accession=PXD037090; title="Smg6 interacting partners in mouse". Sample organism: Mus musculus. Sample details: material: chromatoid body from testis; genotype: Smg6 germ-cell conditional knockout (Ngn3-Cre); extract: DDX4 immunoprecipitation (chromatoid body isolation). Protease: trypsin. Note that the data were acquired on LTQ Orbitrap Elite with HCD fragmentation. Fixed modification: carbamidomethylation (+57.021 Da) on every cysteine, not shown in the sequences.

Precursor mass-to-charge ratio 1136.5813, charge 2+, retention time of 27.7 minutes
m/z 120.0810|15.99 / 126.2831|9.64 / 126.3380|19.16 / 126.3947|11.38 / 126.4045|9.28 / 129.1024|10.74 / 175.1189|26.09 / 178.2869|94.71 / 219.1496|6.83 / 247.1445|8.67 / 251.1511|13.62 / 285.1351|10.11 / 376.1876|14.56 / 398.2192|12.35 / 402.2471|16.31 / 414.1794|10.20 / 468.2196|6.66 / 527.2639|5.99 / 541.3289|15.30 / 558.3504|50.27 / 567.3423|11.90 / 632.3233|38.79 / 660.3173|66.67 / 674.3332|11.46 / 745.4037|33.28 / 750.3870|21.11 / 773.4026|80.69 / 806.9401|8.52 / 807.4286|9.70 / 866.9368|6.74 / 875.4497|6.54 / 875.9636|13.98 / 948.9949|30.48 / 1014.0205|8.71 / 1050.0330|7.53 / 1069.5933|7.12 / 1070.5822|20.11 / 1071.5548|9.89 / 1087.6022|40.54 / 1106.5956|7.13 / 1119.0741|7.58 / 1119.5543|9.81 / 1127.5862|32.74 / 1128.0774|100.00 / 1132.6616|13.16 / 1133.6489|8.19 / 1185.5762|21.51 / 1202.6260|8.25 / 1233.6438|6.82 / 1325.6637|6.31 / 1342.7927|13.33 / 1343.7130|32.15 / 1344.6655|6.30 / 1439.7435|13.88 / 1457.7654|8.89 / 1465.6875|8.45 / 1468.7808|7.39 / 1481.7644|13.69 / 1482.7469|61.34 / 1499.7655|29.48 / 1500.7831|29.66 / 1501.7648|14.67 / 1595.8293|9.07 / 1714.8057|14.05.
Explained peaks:
- 120.0810: imm(F)
- 175.1189: y1
- 219.1496: a2
- 247.1445: b2
- 251.1511: int(HL)
- 285.1351: int(FH)
- 376.1876: b3
- 398.2192: int(FHL)
- 402.2471: y3
- 414.1794: int(EFH)
- 527.2639: int(EFHL)
- 541.3289: y4-17
- 558.3504: y4
- 632.3233: a5
- 660.3173: b5
- 745.4037: a6
- 750.3870: y13(2+)
- 773.4026: b6
- 806.9401: y14(2+)
- 866.9368: y15-17(2+)
- 875.4497: y15(2+)
- 948.9949: y16(2+)
- 1069.5933: y9-18
- 1070.5822: y9-17
- 1087.6022: y9
- 1127.5862: parent-18(2+)
- 1128.0774: parent-17(2+)
- 1185.5762: b10
- 1202.6260: y10
- 1481.7644: y13-18
- 1482.7469: y13-17
- 1499.7655: y13
- 1595.8293: y14-17
- 1714.8057: b15
What it could be:
  VFEFHLPAEDMAVIDRLNR (0.99)
PTMs: none
Molecular formula: C102H158N28O29S
Theoretical neutral mass: 2271.1470 Da
Error: +0.5 ppm
Bond coverage: 10 of 18
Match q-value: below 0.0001
Order not fixed by the main ion series: V1-F2, P7-E9, M11-D15, L17-N18